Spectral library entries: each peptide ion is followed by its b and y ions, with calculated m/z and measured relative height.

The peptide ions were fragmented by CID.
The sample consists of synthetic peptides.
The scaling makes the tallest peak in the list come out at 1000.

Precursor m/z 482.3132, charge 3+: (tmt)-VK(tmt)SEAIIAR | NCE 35
175.119   169 (y1), 246.156   24 (y2), 272.184   12 (y5^2), 329.239   60 (b1), 343.752   84 (b2^2),
359.240   24 (y3), 387.268   36 (b3^2), 451.789   566 (b4^2), 472.324   120 (y4), 487.308   337 (b5^2),
543.361   1000 (y5), 558.851   193 (y8^2), 600.392   783 (b7^2), 635.910   566 (b8^2), 672.404   24 (y6),
759.436   60 (y7), 1086.692   24 (b6)

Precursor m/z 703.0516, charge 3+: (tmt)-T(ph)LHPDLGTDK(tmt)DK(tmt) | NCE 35
331.167   70 (b3^2), 376.276   490 (y1), 411.184   90 (b1), 424.784   390 (y3^2), 437.207   10 (b5^2),
482.297   50 (y4^2), 491.303   40 (y2), 493.749   10 (b6^2), 522.260   30 (b7^2), 524.268   40 (b2),
532.821   40 (y5^2), 561.332   100 (y6^2), 572.784   30 (b8^2), 617.874   990 (y7^2), 630.297   70 (b9^2),
661.327   450 (b3), 675.387   150 (y8^2), 723.914   1000 (y9^2), 758.380   10 (b4), 792.443   320 (y10^2),
808.926   40 (b10^2), 848.561   330 (y3), 866.440   300 (b11^2), 873.407   170 (b5), 963.588   60 (y4),
986.491   20 (b6), 1043.512   10 (b7), 1064.635   10 (y5), 1121.657   20 (y6), 1234.741   30 (y7),
1259.587   60 (b9), 1446.820   30 (y9)

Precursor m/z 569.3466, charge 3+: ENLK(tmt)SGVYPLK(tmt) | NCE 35
244.093   20 (b2), 293.710   340 (y3^2), 357.177   20 (b3), 375.242   470 (y4^2), 376.276   260 (y1),
401.237   20 (b5^2), 424.776   30 (y5^2), 429.748   20 (b6^2), 453.287   20 (y6^2), 479.282   300 (b7^2),
489.360   120 (y2), 496.803   40 (y7^2), 560.814   410 (b8^2), 586.413   1000 (y3), 609.340   50 (b9^2),
665.882   90 (b10^2), 675.431   50 (y8^2), 714.435   20 (b4), 731.974   20 (y9^2), 749.476   390 (y4),
848.544   20 (y5), 858.488   20 (b6), 905.566   530 (y6), 957.557   150 (b7), 1120.620   50 (b8)

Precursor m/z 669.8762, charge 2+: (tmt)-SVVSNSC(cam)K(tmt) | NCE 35
317.202   333 (b1), 369.194   33 (y4^2), 376.276   483 (y1), 412.710   50 (y5^2), 416.271   500 (b2),
462.245   33 (y6^2), 511.779   117 (y7^2), 515.339   500 (b3), 536.306   317 (y2), 602.371   300 (b4),
623.338   383 (y3), 716.414   100 (b5), 737.381   233 (y4), 803.446   150 (b6), 824.413   1000 (y5),
923.482   633 (y6), 963.477   117 (b7), 1022.550   317 (y7)

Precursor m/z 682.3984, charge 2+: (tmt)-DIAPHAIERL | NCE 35
288.203   40 (y2), 345.197   160 (b1), 382.219   110 (b5^2), 418.243   150 (y7^2), 458.281   110 (b2),
474.279   40 (b7^2), 529.318   190 (b3), 530.330   80 (y4), 538.801   40 (b8^2), 601.367   30 (y5),
616.851   210 (b9^2), 626.371   1000 (b4), 738.426   10 (y6), 763.430   40 (b5), 834.467   50 (b6),
835.478   220 (y7), 906.516   120 (y8), 947.551   30 (b7), 1019.600   110 (y9), 1076.594   60 (b8)